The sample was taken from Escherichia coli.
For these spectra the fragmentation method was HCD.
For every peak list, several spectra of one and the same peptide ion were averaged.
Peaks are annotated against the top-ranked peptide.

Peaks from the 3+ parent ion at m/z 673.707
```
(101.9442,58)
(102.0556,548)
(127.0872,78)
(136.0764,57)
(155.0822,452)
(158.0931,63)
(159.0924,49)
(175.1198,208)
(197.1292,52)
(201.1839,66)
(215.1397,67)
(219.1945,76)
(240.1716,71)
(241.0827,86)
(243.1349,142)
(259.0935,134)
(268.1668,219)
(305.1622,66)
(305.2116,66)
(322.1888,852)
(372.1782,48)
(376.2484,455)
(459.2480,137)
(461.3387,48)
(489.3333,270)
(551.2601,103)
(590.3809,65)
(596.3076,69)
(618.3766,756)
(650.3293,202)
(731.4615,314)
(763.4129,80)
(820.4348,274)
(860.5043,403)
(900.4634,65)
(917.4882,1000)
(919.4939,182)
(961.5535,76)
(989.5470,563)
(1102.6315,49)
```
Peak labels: 175.1198 is y1+ +R; 322.1888 is y2+ +F; 551.2601 is y4+ +ND; 650.3293 is y5+ +V; 763.4129 is y6+ +I; 820.4348 is y7+ +G; 917.4882 is y8+ +P; 459.2480 is y8++; 376.2484 is b1+ +[iTRAQ8plex]-A; 489.3333 is b2+ +L; 618.3766 is b3+ +E; 731.4615 is b4+ +L; 860.5043 is b5+ +E; 989.5470 is b6+ +E; 1102.6315 is b7+ +I; 158.0931 is y1-NH3+; 305.1622 is y2-NH3+; 900.4634 is y8-NH3+; 461.3387 is a2+; 590.3809 is a3+; 961.5535 is a6+; 127.0872 is internal PG-CO; 155.0822 is internal PG; 215.1397 is internal LE-CO; 241.0827 is internal EE-H2O; 243.1349 is internal LE; 259.0935 is internal EE; 268.1668 is internal IPG; 372.1782 is internal ELE; 596.3076 is internal PGIVND; 102.0556 is imm E; 305.2116 is cleaved tag
Assignment: [iTRAQ8plex]-ALELEEIPGIVNDFR
Reliability: 99%
Modified residues: an iTRAQ 8-plex tag on the N-terminus
Molecular formula: C84[13C]7H147N22[15N]O28
Calculated mass: 2018.0991 Da
Matched intensity: 93%